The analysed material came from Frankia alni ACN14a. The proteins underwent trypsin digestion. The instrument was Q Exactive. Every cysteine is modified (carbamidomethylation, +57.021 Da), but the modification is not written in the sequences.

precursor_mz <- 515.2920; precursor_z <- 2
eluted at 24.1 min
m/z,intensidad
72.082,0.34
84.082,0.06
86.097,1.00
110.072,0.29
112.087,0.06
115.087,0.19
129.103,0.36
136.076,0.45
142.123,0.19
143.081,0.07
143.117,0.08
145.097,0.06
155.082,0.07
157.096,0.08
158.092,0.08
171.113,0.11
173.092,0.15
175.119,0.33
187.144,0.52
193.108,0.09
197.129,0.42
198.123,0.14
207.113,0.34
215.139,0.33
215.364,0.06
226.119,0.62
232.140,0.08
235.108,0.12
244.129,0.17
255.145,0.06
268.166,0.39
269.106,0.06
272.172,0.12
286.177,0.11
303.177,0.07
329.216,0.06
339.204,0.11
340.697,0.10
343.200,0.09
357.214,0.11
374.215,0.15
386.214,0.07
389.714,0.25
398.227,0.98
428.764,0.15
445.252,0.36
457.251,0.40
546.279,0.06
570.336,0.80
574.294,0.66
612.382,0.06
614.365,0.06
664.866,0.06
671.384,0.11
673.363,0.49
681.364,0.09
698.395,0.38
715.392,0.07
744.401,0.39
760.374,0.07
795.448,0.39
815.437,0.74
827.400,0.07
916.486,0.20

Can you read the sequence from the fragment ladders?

The precursor sits at m/z 515.2920 with charge 2+, so the neutral mass is 1028.569 Da.

y fragments, read from the C-terminus, starting with one water and one proton (19.018):
y1 175.119: +156.101 = R
y2 232.140: +57.021 = G
y3 303.177: +71.037 = A
y4 374.215: +71.038 = A
y5 445.252: +71.037 = A
y6 574.294: +129.042 = E
y7 673.363: +99.069 = V
y8 744.401: +71.038 = A
y9 815.437: +71.036 = A
y10 916.486: +101.049 = T
Gap from the last y ion to MH+: 113.09 = L/I

Here is the b series, read from the N-terminus and starting from a proton (1.007):
b2 215.139: +214.132 = a gap that may be L/I + T (this step gives no order)
b3 286.177: +71.038 = A
b4 357.214: +71.037 = A

Peptide match ITAAVEAAAGR; calc. mass 1028.561 Da. Caveat: nothing in these steps tells L from I.

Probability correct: 90%
Explained peaks: 72.08 [imm. V] | 86.10 [imm. L/I] | 112.09 [imm. R-NH3] | 115.09 [internal AA-CO] | 143.08 [internal AA] | 143.12 [internal AV-CO] | 145.10 [internal TA-CO] | 155.08 [internal TA-H2O] | 158.09 [y1-NH3] | 171.11 [internal AV] | 173.09 [internal TA] | 175.12 [y1] | 187.14 [a2] | 197.13 [b2-H2O] | 215.14 [b2] | 226.12 [internal TAA-H2O] | 232.14 [y2] | 244.13 [internal TAA] | 268.17 [b3-H2O] | 286.18 [b3] | 303.18 [y3] | 329.22 [a4] | 339.20 [b4-H2O] | 343.20 [internal TAAV] | 357.21 [b4] | 374.22 [y4] | 445.25 [y5] | 574.29 [y6] | 673.36 [y7] | 744.40 [y8] | 815.44 [y9] | 916.49 [y10]